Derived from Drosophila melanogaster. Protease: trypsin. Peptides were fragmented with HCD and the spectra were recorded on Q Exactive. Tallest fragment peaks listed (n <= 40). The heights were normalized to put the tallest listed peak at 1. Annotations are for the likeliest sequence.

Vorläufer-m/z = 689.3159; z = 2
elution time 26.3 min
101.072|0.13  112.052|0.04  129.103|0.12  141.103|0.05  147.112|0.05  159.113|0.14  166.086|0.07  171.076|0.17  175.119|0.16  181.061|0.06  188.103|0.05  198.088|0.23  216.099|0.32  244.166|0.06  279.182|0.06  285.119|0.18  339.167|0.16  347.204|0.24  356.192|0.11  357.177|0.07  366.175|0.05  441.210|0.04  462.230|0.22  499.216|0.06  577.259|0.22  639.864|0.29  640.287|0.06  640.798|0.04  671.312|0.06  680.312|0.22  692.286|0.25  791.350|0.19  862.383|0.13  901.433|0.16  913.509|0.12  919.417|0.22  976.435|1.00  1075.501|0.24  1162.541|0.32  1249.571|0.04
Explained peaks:
175.12 → y1
347.20 → y3
462.23 → y4
577.26 → y5
692.29 → y6
791.35 → y7
862.38 → y8
919.42 → y9
976.44 → y10
1075.50 → y11
1162.54 → y12
1249.57 → y13
216.10 → b2
198.09 → b2-H2O
285.12 → b3-H2O
441.21 → b5-H2O
499.22 → b6-NH3
101.07 → a1
188.10 → a2
680.31 → precursor-H2O 2+
What it could be:
* QSSVGGAVDDDTAR: almost certain, 99%
Molecular formula: C53H88N18O25
Precursor mass error: +0.3 ppm
Matched intensity: 70%
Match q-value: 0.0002
Peptide ends: one end was not made by the enzyme